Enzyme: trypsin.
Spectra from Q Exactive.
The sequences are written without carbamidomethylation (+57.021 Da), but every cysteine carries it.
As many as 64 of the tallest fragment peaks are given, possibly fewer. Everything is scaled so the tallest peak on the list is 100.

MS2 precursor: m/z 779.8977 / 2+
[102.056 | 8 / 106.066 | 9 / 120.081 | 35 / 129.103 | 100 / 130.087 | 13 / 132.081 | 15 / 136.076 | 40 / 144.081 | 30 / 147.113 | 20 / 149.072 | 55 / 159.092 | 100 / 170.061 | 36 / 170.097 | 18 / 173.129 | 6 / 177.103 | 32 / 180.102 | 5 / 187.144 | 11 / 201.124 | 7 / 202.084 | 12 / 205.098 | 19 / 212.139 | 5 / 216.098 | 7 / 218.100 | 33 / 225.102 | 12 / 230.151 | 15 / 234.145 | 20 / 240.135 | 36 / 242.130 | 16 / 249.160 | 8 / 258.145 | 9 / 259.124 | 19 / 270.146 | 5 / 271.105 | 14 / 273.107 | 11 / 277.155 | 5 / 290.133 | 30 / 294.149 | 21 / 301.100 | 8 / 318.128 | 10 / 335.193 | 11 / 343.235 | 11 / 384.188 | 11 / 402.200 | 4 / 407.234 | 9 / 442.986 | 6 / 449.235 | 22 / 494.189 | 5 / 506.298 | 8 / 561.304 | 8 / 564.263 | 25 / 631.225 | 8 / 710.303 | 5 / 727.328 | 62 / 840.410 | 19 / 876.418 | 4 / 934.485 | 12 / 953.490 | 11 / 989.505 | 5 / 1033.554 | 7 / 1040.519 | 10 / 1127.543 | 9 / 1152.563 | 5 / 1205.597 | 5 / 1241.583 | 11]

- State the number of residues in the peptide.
  The peptide has 13 residues.

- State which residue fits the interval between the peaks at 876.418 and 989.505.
  The gap amounts to 113.087; the matching residue is leucine or isoleucine (L/I) at residue mass 113.084.

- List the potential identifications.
  GFEKVEDALYLM[Oxidation]K
Probability: 99%

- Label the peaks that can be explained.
  102.056 = E immonium; 120.081 = F immonium; 129.103 = y1-H2O; 130.087 = y1-NH3; 136.076 = Y immonium; 147.113 = y1; 177.103 = a2; 205.098 = b2; 230.151 = y2-CH4SO; 294.149 = y2; 343.235 = y3-CH4SO; 407.234 = y3; 506.298 = y4-CH4SO; 561.304 = b5; 876.418 = b8; 934.485 = y8-CH4SO; 989.505 = b9; 1033.554 = y9-CH4SO; 1152.563 = b10
Likely co-fragmented peptide: WMNSSLIYDNTSK, charge 2, m/z 779.87; its peaks: 234.145 = y2; 318.128 = b2; 335.193 = y3; 449.235 = y4; 564.263 = y5; 727.328 = y6; 840.410 = y7